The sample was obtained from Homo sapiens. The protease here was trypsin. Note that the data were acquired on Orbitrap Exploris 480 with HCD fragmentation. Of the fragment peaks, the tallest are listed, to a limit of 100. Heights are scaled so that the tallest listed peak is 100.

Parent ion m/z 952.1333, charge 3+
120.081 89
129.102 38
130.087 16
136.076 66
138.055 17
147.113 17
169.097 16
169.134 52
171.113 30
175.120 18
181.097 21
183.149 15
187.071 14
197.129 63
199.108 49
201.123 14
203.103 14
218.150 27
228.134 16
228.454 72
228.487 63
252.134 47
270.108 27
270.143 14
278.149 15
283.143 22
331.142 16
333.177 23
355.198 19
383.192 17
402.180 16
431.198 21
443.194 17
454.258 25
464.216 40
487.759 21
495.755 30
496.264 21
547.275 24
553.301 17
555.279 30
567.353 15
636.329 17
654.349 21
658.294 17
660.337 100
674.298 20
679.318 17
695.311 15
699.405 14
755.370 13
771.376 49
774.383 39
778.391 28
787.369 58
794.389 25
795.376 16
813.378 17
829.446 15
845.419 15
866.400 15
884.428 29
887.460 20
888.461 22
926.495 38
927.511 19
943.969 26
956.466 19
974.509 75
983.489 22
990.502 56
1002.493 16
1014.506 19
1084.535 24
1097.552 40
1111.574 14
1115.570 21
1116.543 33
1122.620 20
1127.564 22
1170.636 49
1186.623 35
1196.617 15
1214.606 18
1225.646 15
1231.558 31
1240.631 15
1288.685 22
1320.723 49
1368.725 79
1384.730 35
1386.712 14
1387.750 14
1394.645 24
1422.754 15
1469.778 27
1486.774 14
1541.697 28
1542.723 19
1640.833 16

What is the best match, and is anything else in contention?
TTGINLVEADTVVFYDNDLNPVMDAK [confident]

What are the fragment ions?
| m/z | ion |
|---|---|
| 120.081 | immonium F |
| 129.102 | y1-H2O+ |
| 130.087 | y1-NH3+ |
| 136.076 | immonium Y |
| 147.113 | y1+ |
| 201.123 | y2-NH3+ |
| 203.103 | b2+ |
| 218.150 | y2+ |
| 333.177 | y3+ |
| 355.198 | b4-H2O+ |
| 443.194 | int. PVMD |
| 464.216 | y4+ |
| 660.337 | y6+ |
| 699.405 | b7+ |
| 774.383 | y7+ |
| 887.460 | y8+ |
| 888.461 | y8+ isotope |
| 1002.493 | y9+ |
| 1014.506 | b10+ |
| 1097.552 | b11-H2O+ |
| 1115.570 | b11+ |
| 1116.543 | y10+ |
| 1196.617 | b12-H2O+ |
| 1214.606 | b12+ |
| 1231.558 | y11+ |
| 1394.645 | y12+ |
| 1541.697 | y13+ |

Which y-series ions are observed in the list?
y1, y2, y3, y4, y6, y7, y8, y9, y10, y11, y12 and y13.